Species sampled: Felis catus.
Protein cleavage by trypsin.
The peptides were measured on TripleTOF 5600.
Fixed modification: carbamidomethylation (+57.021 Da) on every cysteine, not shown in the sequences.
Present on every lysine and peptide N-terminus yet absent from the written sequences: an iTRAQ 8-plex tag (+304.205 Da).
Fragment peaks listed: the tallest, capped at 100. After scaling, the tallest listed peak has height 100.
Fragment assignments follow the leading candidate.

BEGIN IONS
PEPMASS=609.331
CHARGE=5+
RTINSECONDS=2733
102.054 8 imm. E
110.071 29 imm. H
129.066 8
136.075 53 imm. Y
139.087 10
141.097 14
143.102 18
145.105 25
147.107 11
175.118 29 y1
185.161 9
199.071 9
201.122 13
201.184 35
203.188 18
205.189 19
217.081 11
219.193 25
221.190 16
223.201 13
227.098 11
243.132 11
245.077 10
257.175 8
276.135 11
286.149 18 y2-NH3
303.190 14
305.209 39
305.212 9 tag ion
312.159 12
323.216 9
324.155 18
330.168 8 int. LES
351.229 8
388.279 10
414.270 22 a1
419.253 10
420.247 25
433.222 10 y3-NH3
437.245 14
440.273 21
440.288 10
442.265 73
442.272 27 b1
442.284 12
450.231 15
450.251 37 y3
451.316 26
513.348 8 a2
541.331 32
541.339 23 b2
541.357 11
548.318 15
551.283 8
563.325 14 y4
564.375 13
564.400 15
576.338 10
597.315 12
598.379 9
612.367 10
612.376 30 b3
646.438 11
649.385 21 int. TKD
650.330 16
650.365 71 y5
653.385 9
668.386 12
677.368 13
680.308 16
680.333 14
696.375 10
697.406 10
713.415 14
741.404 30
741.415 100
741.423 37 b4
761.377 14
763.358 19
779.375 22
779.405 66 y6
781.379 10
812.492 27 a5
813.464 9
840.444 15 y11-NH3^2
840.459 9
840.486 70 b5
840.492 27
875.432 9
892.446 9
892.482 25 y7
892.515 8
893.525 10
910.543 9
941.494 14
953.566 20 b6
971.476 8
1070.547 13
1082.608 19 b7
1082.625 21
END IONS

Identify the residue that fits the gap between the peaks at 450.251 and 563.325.
The residue matching the gap of 113.074 is leucine or isoleucine (L/I), residue mass 113.084.

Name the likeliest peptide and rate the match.
* HVAEVLEYTKDEQLESLFQR (99%)

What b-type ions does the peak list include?
b1, b2, b3, b4, b5, b6 and b7.

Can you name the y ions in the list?
y1, y3, y4, y5, y6 and y7.

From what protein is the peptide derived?
Eukaryotic translation initiation factor 2 subunit 1 (EIF2S1, A0ABI8AB23), residues 114 to 133.

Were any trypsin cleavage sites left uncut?
1, on the C-terminal side of K10.